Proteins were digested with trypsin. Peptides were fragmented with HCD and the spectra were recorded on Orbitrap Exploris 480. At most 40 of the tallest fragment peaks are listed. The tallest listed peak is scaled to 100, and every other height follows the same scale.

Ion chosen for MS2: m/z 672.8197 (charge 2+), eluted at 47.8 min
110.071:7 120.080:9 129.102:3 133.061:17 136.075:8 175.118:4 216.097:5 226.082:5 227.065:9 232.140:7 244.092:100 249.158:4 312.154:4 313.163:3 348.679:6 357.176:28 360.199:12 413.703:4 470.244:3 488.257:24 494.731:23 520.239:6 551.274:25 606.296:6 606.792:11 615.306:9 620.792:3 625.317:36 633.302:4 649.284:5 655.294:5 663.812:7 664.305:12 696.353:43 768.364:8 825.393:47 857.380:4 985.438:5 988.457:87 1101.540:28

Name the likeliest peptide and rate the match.
#1 DQIYEAHQQGR (prob. 99%)

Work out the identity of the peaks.
- 244.092: b2
- 988.457: y8
- 825.393: y7
- 696.353: y6
- 625.317: y5
- 1101.540: y9
- 357.176: b3
- 551.274: y9 2+
- 488.257: y4
- 494.731: y8 2+
- 360.199: y3
- 664.305: precursor-NH3 2+
- 606.792: y10-NH3 2+
- 227.065: b2-NH3
- 615.306: y10 2+
- 136.075: immonium Y
- 110.071: immonium H
- 232.140: y2
- 663.812: precursor-H2O 2+
- 520.239: b4
- 348.679: y6 2+
- 606.296: y10-H2O 2+
- 216.097: a2
- 226.082: b2-H2O
- 985.438: b8
- 649.284: b5
- 857.380: b7
- 175.118: y1
- 470.244: y4-H2O
- 313.163: y5 2+

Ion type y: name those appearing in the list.
y1, y2, y3, y4, y5, y6, y7, y8, y9 and y10.

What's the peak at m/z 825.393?
The signal at m/z 825.393 is annotated y7: the last 7 residues (EAHQQGR), charge 1+.

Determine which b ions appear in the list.
b2, b3, b4, b5, b7 and b8.

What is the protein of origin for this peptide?
Marginal zone B- and B1-cell-specific protein (MZB1, Q8WU39), residues 153 to 163.